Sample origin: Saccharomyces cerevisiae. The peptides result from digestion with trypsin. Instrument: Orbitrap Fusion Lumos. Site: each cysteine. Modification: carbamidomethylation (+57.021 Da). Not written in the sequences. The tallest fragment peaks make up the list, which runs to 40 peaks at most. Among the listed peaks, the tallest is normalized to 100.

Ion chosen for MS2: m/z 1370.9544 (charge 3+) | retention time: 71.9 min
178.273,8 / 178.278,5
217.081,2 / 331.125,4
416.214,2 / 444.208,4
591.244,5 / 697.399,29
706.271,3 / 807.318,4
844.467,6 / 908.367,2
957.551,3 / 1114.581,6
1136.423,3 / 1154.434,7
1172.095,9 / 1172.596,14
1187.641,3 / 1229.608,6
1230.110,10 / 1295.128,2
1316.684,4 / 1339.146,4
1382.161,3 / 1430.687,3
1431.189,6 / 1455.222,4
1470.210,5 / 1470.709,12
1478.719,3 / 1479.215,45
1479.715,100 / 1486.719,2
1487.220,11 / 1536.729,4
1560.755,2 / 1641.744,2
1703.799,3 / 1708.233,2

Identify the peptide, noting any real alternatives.
#1 SENLM[+15.9949]DTTMDPPSSMN[+0.9840]DALREVVEDETELFPPNLTR, 0.98

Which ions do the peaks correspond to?
y6: 697.399
y7: 844.467
y8: 957.551
y10: 1187.641
y11: 1316.684
y13: 1560.755
y19^2: 1114.581
y20^2: 1172.095
y21^2: 1229.608
y22^2: 1295.128
y24^2: 1382.161
y25^2: 1430.687
y26^2: 1479.215
y27^2: 1536.729
b2: 217.081
b3: 331.125
b4: 444.208
b5: 591.244
b6: 706.271
b7: 807.318
b8: 908.367
b10: 1154.434
y26-18^2: 1470.210
y26-17^2: 1470.709
b10-18: 1136.423
a4: 416.214
y20^2 13C: 1172.596
y21^2 13C: 1230.110
y25^2 13C: 1431.189
y26^2 13C: 1479.715

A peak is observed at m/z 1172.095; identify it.
m/z 1172.095 is labelled y20^2, which refers to the last 20 residues (DALREVVEDETELFPPNLTR), charge 2+.

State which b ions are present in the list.
b2, b3, b4, b5, b6, b7, b8 and b10.

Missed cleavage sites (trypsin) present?
1: after R20.

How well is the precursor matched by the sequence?
Error in ppm: +0.5 (calculated m/z 1370.9537).